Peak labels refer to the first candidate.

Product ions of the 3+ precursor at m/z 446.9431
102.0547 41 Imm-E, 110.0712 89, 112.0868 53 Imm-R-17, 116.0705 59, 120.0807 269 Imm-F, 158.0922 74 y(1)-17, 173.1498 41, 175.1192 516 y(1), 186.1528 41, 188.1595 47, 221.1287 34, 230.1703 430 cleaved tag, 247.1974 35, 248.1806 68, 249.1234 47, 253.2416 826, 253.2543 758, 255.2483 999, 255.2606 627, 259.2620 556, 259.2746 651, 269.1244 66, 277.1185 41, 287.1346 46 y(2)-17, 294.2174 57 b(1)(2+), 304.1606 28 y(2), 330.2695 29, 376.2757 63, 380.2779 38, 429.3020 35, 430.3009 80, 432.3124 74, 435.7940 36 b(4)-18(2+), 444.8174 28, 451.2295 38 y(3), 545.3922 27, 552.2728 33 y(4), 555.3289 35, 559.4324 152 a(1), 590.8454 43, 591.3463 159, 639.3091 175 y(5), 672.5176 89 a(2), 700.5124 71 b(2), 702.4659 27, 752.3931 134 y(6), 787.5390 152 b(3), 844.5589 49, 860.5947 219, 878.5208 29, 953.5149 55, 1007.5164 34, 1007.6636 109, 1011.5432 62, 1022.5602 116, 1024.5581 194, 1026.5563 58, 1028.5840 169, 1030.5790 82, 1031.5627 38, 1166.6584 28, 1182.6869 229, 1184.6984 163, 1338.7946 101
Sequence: [+229.1629]-K[+229.1629]ISTFER (firm, 99%)
Modifications: a TMT 6/10/11-plex tag on the N-terminus and a TMT 6/10/11-plex tag on K1
Chemical formula: C55[13C]8H105N13[15N]2O16
Precursor error: +0.1 ppm
Matched intensity: 25%
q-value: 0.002
Protein: Trifunctional enzyme subunit alpha, mitochondrial (MGAL_10B033388, A0A8B6CMG1)
Location: 417-423
Species: Mytilus galloprovincialis

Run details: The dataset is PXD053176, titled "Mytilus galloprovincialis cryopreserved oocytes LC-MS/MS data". Material from Mytilus galloprovincialis was analysed. Sample conditions: material: oocytes; multiplexed conditions: seawater control, DMSO 1.5 M, ethylene glycol 1.5 M, each cryoprotectant with flash freezing or monitored slow freezing; fraction: 6. Cleaved with trypsin. Acquisition instrument: LTQ Orbitrap Elite.